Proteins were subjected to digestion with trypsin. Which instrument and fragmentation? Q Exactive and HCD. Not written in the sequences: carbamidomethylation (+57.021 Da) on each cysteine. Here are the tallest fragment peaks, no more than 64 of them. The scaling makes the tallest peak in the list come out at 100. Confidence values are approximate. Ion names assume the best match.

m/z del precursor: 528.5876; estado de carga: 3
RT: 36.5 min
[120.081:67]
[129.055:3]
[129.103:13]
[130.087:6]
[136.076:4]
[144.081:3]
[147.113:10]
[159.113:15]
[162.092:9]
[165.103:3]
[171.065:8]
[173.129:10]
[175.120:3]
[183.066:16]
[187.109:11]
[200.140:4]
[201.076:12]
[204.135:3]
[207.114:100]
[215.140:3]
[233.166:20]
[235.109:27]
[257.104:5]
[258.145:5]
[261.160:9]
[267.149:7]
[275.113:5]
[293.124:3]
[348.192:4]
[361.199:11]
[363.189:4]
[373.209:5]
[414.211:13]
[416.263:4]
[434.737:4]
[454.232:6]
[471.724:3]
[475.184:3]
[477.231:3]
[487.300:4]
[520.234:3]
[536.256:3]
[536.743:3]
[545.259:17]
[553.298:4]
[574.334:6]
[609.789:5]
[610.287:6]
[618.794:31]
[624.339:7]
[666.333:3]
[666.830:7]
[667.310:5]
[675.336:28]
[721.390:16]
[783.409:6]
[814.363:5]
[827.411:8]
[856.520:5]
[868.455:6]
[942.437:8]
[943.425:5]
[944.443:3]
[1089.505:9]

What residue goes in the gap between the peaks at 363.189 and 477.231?
That is a gap of 114.042, so it matches asparagine (N) (residue mass 114.043).

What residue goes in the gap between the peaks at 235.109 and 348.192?
The spacing comes out at 113.083. That corresponds to leucine or isoleucine (L/I), residue mass 113.084.

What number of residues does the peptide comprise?
Number of residues: 13.

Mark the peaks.
mz,ion
120.081,immonium F
129.103,y1-H2O
130.087,y1-NH3
147.113,y1
207.114,a2
233.166,FL-CO internal
235.109,b2
258.145,y2-H2O
261.160,FL internal
348.192,b3
363.189,y3
414.211,y7(2+)
471.724,y8(2+)
477.231,y4
536.256,y9-H2O(2+)
536.743,y9-NH3(2+)
545.259,y9(2+)
609.789,y10-H2O(2+)
610.287,y10-NH3(2+)
618.794,y10(2+)
666.333,y11-H2O(2+)
675.336,y11(2+)
827.411,y7
942.437,y8
1089.505,y9

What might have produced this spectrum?
  SFLFFDGRHNSEK [90%]

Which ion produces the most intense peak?
You are looking at a2 at m/z 207.114, which corresponds to the first 2 residues (SF), charge 1+, minus CO.

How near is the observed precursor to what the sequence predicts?
A theoretical m/z of 528.5916 puts the error at -7.5 ppm.

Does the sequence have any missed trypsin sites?
1 missed, following R8.

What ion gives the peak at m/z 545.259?
At m/z 545.259: y9(2+), corresponding to the last 9 residues (FDGRHNSEK), charge 2+.